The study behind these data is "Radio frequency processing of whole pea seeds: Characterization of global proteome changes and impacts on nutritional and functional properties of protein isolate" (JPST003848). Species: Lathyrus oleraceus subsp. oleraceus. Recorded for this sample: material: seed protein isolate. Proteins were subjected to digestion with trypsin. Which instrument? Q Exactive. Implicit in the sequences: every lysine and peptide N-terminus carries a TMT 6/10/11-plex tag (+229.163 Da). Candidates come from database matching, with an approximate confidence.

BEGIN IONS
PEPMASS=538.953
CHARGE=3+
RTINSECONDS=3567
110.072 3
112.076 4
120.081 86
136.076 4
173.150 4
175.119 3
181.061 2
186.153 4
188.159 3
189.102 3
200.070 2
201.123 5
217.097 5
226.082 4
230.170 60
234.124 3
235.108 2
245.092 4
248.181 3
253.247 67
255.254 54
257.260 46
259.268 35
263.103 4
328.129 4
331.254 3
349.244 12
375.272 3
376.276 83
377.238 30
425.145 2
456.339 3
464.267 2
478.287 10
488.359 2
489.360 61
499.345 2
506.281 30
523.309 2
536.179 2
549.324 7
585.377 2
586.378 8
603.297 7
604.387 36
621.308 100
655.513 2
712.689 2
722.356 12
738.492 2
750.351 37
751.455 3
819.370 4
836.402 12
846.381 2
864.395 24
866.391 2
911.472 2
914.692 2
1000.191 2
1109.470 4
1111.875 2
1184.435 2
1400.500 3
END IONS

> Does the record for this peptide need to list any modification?
Modifications to report: none.

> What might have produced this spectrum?
FEDENFDLK (confident, 99%)

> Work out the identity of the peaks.
120.081 imm F
230.170 whole tag
235.108 FD-CO internal
263.103 FD internal
349.244 a1
376.276 y1
377.238 b1
478.287 a2
489.360 y2
506.281 b2
586.378 y3-H2O
603.297 b3-H2O
604.387 y3
621.308 b3
722.356 a4
750.351 b4
751.455 y4
836.402 a5
846.381 b5-H2O
864.395 b5
1109.470 b7-NH3

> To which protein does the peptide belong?
Peptidyl-prolyl cis-trans isomerase (KIW84_064279, A0A9D4WB51, Pisum sativum), residues 160 to 168.

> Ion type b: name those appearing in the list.
b1, b2, b3, b4 and b5.

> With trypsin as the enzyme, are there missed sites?
No missed sites.